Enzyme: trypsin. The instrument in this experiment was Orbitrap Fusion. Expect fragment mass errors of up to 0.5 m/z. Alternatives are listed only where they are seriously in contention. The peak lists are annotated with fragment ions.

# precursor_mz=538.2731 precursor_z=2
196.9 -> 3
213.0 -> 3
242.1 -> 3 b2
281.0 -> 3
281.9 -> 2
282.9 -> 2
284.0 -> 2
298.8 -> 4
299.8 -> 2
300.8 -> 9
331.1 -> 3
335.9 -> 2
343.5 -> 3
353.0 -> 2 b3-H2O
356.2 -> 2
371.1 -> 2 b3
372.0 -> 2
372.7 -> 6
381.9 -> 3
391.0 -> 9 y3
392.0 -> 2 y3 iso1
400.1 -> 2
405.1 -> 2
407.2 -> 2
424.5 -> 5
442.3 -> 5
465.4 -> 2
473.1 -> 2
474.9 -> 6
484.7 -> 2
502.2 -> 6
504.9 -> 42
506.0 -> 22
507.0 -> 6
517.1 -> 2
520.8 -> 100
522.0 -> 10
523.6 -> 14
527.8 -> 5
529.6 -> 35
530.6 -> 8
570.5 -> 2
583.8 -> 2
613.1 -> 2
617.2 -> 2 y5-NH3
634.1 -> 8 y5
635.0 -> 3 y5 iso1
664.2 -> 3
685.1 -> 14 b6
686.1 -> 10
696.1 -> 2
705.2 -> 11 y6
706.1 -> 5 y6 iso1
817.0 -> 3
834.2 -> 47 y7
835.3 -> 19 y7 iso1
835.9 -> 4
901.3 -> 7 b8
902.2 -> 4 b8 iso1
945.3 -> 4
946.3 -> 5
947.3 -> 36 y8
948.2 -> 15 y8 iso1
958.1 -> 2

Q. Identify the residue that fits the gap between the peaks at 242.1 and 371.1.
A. Subtraction gives 129.0, which matches the residue mass of glutamate (E) (129.0).

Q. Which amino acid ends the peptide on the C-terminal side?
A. R, that is, arginine.

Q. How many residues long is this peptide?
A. The peptide is 9 residues long.

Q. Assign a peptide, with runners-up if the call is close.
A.
#1 KIEAQDTDR, 0.99

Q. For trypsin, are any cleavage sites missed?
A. Yes; the enzyme missed 1, after K1.